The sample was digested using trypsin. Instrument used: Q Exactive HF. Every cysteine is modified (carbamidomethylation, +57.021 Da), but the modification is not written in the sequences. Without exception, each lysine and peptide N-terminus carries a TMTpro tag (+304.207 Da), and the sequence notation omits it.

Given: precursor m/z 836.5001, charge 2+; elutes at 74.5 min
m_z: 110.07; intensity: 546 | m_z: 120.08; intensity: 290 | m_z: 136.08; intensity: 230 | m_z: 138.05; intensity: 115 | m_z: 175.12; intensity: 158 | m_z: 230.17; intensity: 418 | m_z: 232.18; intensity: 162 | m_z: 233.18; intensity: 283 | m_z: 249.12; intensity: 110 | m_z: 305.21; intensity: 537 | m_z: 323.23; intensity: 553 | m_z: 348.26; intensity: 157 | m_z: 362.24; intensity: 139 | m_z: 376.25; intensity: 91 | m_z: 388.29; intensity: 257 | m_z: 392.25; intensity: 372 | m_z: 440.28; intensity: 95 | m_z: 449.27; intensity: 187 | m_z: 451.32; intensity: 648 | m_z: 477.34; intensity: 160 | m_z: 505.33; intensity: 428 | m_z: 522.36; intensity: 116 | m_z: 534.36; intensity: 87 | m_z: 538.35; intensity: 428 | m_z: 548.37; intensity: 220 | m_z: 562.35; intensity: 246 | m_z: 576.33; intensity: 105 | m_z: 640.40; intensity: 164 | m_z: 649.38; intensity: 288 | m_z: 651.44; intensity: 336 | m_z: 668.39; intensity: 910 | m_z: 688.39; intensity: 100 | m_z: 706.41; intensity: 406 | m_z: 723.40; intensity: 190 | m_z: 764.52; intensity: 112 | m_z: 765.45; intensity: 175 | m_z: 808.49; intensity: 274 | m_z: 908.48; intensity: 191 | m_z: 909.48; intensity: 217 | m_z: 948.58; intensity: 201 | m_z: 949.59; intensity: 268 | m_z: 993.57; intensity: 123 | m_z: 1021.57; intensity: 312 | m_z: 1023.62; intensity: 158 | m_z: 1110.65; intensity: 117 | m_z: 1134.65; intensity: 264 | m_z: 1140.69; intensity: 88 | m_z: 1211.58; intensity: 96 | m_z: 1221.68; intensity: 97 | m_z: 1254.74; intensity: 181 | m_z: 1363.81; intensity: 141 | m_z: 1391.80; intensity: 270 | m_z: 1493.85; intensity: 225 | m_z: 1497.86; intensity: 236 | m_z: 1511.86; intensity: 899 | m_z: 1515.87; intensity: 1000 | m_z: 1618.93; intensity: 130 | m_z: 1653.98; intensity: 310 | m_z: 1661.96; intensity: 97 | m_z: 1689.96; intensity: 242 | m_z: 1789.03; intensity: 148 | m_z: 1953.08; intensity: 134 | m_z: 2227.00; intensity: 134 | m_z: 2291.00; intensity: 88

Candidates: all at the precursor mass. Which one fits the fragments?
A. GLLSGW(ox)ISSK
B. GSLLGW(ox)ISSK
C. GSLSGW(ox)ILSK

The answer is C.

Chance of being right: 90%
Ion assignments:
y1	451.32
y2	538.35
y3	651.44
y4	764.52
y6	1023.62
y7	1110.65
b1	362.24
b2	449.27
b3	562.35
b4	649.38
b5	706.41
b6	908.48
b7	1021.57
b8	1134.65
b9	1221.68
y5-H2O	948.58
b5-H2O	688.39
a3	534.36
a7	993.57
tag ion	305.21
b6 iso1	909.48